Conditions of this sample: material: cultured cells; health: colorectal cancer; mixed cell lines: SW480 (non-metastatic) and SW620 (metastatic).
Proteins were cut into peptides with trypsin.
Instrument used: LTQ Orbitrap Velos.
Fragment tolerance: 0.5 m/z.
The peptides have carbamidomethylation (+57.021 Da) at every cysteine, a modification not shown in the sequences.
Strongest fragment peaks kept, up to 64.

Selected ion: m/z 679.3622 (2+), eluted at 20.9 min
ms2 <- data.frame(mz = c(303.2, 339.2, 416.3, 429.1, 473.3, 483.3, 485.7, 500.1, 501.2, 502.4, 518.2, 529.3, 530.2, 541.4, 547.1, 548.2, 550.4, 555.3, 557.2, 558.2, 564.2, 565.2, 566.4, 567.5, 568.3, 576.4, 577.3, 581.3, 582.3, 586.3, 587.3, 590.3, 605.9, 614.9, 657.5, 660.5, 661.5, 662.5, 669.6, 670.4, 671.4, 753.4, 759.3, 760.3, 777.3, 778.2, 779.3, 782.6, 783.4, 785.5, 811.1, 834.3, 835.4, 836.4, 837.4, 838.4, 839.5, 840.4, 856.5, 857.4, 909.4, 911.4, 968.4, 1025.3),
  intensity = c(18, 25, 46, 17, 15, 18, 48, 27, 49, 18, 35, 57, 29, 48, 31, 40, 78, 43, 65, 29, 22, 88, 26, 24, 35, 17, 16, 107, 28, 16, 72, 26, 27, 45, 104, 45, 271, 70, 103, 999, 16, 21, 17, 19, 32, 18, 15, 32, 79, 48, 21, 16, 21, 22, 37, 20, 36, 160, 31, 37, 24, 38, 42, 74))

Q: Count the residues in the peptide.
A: Peptide length = 11 residues.

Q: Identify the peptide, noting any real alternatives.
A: EEENAKQILQR, confident, 99%

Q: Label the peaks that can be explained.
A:
  416.3 y3+
  529.3 y4+
  555.3 b5-H2O+
  657.5 y5+
  670.4 p-H2O++
  785.5 y6+
  856.5 y7+

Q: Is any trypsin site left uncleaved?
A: The sequence shows 1: after K6.

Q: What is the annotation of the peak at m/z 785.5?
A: m/z 785.5 represents y6+, namely the last 6 residues (KQILQR), charge 1+.